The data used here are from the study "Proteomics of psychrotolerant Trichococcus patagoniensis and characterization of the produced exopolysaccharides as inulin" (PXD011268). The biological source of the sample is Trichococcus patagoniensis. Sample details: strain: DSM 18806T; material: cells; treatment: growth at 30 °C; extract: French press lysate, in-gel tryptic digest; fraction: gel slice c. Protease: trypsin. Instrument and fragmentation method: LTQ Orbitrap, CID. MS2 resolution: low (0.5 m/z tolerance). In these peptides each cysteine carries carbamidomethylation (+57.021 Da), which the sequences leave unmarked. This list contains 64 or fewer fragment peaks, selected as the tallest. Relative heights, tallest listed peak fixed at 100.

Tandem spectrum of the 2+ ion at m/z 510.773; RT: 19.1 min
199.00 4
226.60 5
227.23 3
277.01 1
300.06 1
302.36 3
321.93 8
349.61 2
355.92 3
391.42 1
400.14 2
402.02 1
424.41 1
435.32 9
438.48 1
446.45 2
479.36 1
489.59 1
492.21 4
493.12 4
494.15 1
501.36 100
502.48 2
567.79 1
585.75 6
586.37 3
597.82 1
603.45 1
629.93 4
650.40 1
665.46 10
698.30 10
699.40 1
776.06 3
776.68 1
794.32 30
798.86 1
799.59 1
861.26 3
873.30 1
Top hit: LIETEPYR (very likely)
Chemical formula: C46H73N11O15
Matched intensity: 65%
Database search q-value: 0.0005
From protein: Acetyltransferase (GNAT) family protein (C8U37_10623, A0A2T5IM43)
Residues: 140-147
Protein's organism: Trichococcus patagoniensis
Measured neutral mass: 1019.531 Da
Order taken from the database: T4-E5, P6-R8
Fragment matches: {"precursor-H2O++": 501.36, "y6": 794.32, "y5": 665.46, "y3": 435.32, "b5": 586.37, "b2": 227.23}